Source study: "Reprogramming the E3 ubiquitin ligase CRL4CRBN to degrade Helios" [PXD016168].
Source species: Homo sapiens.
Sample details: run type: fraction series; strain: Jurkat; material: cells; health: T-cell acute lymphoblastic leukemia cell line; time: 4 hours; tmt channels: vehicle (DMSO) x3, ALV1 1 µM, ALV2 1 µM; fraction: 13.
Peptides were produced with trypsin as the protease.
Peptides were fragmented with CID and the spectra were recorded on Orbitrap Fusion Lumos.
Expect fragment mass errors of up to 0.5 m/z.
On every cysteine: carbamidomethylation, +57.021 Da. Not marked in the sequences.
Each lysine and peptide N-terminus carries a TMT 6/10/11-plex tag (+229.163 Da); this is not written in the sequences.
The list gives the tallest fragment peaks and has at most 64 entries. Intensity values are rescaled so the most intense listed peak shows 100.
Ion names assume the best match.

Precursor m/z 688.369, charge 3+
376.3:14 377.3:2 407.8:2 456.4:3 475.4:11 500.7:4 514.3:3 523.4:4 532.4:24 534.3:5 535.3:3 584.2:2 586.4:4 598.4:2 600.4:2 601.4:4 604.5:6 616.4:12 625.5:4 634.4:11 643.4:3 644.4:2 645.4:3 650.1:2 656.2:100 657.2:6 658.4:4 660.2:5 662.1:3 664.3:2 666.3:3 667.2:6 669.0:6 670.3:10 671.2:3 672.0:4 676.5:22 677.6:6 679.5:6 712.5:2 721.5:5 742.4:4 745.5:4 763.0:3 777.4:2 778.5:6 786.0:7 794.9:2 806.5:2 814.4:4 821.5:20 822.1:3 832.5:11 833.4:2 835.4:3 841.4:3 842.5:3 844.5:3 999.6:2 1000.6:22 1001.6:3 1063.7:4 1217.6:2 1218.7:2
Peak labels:
| m/z | ion |
|---|---|
| 376.3 | y1 |
| 377.3 | y1 M+1 |
| 475.4 | y2 |
| 532.4 | y8++ |
| 586.4 | y3-H2O |
| 604.5 | y3 |
| 616.4 | y10++ or a4 |
| 634.4 | b11-H2O++ |
| 643.4 | b11++ |
| 745.5 | b5 |
| 778.5 | y5 |
| 832.5 | b6 |
| 833.4 | b6 M+1 |
| 1000.6 | b8 |
| 1001.6 | b8 M+1 |
| 1063.7 | y8 |
Best hit: EVDATSPAPSTSST[+27.9949]VK
Match probability: 65%
Next best: EVDATSPAPSTS[+27.9949]STVK (confidence 15%)